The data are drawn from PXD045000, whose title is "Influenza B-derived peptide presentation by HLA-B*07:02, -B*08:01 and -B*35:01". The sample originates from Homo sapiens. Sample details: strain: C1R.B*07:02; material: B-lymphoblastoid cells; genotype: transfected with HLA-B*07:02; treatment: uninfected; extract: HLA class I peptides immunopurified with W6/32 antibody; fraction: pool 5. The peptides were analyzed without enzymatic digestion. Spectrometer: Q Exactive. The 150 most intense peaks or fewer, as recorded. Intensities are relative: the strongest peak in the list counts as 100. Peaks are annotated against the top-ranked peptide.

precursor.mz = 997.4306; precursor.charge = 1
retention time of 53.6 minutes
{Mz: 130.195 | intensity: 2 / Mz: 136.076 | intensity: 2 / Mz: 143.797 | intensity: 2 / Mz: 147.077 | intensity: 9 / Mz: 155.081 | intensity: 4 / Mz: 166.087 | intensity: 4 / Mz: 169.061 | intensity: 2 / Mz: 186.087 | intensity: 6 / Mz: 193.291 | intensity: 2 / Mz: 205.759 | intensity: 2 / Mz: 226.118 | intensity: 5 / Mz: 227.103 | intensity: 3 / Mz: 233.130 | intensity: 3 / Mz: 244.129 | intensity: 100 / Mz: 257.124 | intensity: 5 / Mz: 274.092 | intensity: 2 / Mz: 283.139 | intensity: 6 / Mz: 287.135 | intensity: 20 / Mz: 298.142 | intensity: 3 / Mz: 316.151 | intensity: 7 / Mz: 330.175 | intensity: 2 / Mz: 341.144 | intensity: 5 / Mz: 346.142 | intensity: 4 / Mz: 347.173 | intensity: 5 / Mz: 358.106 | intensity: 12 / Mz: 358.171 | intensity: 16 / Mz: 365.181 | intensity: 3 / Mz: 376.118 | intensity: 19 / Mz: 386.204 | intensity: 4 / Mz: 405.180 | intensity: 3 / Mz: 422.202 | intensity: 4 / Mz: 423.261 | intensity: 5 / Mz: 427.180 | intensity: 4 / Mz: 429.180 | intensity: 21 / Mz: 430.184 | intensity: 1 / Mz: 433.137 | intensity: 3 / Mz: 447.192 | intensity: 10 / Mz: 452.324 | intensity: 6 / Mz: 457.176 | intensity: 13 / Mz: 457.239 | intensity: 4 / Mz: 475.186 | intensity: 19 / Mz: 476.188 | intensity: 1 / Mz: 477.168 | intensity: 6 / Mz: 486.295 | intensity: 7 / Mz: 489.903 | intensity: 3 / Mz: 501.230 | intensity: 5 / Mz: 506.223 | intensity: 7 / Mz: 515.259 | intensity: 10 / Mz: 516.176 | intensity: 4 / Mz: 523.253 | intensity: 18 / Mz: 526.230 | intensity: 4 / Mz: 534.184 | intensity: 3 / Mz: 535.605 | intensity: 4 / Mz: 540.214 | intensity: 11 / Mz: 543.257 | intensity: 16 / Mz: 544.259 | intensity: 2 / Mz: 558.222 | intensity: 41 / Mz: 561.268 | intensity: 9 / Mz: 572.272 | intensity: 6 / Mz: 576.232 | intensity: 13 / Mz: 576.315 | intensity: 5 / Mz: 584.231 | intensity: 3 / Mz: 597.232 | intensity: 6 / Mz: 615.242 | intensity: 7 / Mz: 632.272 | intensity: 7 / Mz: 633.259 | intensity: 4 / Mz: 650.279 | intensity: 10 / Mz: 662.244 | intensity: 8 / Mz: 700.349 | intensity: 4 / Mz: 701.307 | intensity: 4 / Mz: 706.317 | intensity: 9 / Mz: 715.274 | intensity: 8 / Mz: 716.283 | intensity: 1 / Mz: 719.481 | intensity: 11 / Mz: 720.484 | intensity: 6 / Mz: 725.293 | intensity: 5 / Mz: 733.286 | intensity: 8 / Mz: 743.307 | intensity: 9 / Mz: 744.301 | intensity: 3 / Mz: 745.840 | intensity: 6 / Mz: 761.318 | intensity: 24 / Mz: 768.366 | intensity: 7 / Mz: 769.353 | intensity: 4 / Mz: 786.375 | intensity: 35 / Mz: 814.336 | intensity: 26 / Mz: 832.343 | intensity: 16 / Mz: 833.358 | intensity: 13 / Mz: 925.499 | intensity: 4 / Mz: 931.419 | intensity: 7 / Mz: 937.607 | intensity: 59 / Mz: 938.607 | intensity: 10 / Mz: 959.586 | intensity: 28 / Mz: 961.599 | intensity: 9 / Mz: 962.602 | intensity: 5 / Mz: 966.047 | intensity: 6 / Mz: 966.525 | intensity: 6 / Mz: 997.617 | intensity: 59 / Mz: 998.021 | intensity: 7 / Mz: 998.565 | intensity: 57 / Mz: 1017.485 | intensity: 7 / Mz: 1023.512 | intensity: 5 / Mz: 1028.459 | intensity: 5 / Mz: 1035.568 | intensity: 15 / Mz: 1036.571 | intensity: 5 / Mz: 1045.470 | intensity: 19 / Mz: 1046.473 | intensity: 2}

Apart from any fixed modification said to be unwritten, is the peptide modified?
None to report.

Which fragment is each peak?
166.087 = y(1), 365.181 = y(3), 422.202 = y(4), 523.253 = y(5), 376.118 = b(3), 475.186 = b(4), 576.232 = b(5), 633.259 = b(6), 761.318 = b(7), 832.343 = b(8), 347.173 = y(3)-H2O, 405.180 = y(4)-NH3, 506.223 = y(5)-NH3, 457.176 = b(4)-H2O, 558.222 = b(5)-H2O, 615.242 = b(6)-H2O, 743.307 = b(7)-H2O, 814.336 = b(8)-H2O, 447.192 = a(4), 257.124 = internal GQA, 287.135 = internal TGQ, 298.142 = internal DVT-H2O, 316.151 = internal DVT, 346.142 = internal MDV, 358.171 = internal TGQA, 386.204 = internal VTGQ, 476.188 = b(4) 13C

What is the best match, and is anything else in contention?
EMDVTGQAF
Estimated probability: 99%